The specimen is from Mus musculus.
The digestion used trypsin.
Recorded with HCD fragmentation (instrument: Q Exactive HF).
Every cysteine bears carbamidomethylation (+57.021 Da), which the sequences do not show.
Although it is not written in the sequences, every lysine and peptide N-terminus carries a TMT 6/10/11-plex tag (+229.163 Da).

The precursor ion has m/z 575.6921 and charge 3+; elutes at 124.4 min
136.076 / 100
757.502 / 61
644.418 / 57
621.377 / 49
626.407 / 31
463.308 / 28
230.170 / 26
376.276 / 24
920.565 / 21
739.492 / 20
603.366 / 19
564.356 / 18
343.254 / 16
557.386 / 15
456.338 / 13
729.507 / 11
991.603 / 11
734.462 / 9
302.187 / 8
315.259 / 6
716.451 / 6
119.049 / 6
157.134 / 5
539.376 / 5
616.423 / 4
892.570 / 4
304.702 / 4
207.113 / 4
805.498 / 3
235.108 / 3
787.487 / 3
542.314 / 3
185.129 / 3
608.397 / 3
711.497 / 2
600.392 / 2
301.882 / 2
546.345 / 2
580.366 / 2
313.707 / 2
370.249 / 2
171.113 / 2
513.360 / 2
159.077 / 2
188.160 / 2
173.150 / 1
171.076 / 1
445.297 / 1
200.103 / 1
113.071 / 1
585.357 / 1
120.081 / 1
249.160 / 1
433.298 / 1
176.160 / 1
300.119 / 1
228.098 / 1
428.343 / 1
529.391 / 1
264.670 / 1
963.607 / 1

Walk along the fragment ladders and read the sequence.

The precursor has m/z 575.6921 and charge 3+, which gives a neutral mass of 1724.054 Da.

y series | from C-terminus | start H2O + H+ (19.018):
y1 376.276: +357.258 = K(+229.16)
y2 463.308: +87.032 = S
y3 564.356: +101.048 = T
y4 621.377: +57.021 = G
y5 734.462: +113.085 = L/I
y6 805.498: +71.036 = A
From: last y ion; to: whole peptide (MH+); difference: 919.56 = a gap that this step does not resolve

Reading from the N-terminal end, the b series starts at a proton (1.007):
b1 343.254: +342.247 = L/I with the terminal +229.16
b2 456.338: +113.084 = L/I
b3 557.386: +101.048 = T
b4 644.418: +87.032 = S
b5 757.502: +113.084 = L/I
b6 920.565: +163.063 = Y
b7 991.603: +71.038 = A

Peptide match ILTSLYALGTSK; calc. mass 1724.049 Da. Note that the steps do not separate L from I.

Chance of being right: 99%
Ions assigned:
| m/z | ion |
|---|---|
| 376.276 | y1 |
| 463.308 | y2 |
| 564.356 | y3 |
| 621.377 | y4 |
| 734.462 | y5 |
| 805.498 | y6 |
| 343.254 | b1 |
| 456.338 | b2 |
| 557.386 | b3 |
| 644.418 | b4 |
| 757.502 | b5 |
| 920.565 | b6 |
| 991.603 | b7 |
| 445.297 | y2-H2O |
| 546.345 | y3-H2O |
| 603.366 | y4-H2O |
| 302.187 | y4-H2O++ |
| 716.451 | y5-H2O |
| 787.487 | y6-H2O |
| 539.376 | b3-H2O |
| 626.407 | b4-H2O |
| 739.492 | b5-H2O |
| 315.259 | a1 |
| 428.343 | a2 |
| 529.391 | a3 |
| 616.423 | a4 |
| 729.507 | a5 |
| 892.570 | a6 |
| 963.607 | a7 |
| 157.134 | int(AL-CO) |
| 159.077 | int(GT) |
| 171.113 | int(LG) |
| 185.129 | int(AL) |
| 207.113 | int(YA-CO) |
| 235.108 | int(YA) |
| 136.076 | Imm-Y |
| 230.170 | cleaved tag |